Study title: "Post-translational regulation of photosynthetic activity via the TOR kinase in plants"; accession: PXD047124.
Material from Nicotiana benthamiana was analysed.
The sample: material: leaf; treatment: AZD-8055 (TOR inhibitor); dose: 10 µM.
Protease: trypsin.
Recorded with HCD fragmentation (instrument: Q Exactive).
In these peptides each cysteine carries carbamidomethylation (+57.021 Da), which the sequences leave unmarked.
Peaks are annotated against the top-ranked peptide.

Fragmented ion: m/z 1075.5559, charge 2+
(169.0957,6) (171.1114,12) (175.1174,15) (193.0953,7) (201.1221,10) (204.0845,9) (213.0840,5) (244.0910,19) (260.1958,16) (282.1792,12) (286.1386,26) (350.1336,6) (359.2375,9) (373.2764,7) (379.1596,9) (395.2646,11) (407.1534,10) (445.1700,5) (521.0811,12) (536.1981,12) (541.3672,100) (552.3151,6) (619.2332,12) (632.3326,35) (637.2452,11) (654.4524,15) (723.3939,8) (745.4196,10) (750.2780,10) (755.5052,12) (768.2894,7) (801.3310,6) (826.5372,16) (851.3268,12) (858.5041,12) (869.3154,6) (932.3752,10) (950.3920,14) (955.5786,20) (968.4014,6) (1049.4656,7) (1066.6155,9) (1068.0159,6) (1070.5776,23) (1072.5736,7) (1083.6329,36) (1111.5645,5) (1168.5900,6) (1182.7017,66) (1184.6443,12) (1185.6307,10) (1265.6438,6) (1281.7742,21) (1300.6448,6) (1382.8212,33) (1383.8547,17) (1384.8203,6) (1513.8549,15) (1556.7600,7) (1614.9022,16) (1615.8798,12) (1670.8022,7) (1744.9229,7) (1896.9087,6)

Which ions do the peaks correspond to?
- 541.3672: y5
- 1182.7017: y11
- 1083.6329: y10
- 1382.8212: y13
- 1281.7742: y12
- 955.5786: y9
- 244.0910: b3
- 260.1958: y2
- 1614.9022: y15
- 826.5372: y8
- 1513.8549: y14
- 654.4524: y6
- 950.3920: b9-H2O
- 619.2332: b6-H2O
- 536.1981: b5
- 755.5052: y7
- 282.1792: int. LPA
- 851.3268: b8-H2O
- 637.2452: b6
- 395.2646: int. LPAI
- 750.2780: b7-H2O
- 407.1534: b4
- 201.1221: int. TV
- 379.1596: a4
- 1066.6155: y10-NH3
- 373.2764: y3
- 768.2894: b7
- 1049.4656: b10-H2O
- 169.0957: int. PA
- 968.4014: b9
- 350.1336: int. GYE

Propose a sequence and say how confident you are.
DAGYETMTVVQEATLPAILK - 99%